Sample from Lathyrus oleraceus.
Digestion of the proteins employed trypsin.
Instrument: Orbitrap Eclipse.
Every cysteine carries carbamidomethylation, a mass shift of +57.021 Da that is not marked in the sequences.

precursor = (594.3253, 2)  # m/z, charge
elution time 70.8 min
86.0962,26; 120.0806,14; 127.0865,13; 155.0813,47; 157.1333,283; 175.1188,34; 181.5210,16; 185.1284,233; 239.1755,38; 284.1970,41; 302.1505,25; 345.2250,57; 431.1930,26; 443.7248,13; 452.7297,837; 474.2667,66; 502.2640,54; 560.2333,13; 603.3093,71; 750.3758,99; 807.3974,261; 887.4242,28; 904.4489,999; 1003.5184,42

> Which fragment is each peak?
y1+	175.1188
y3+	345.2250
y4+	474.2667
y5+	603.3093
y6+	750.3758
y7+	807.3974
y8+	904.4489
y8++	452.7297
y9+	1003.5184
y9++	502.2640
b2+	185.1284
b3+	284.1970
y8-NH3+	887.4242
y8-H2O++	443.7248
a2+	157.1333
internal PG-CO	127.0865
internal PG	155.0813
internal PGF	302.1505
internal PGFE	431.1930
internal PGFEE	560.2333
imm L/I	86.0962
imm F	120.0806

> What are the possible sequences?
  ALVPGFEEGIR [secure]

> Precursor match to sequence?
Error in ppm: +1.2 (calculated m/z 594.3246).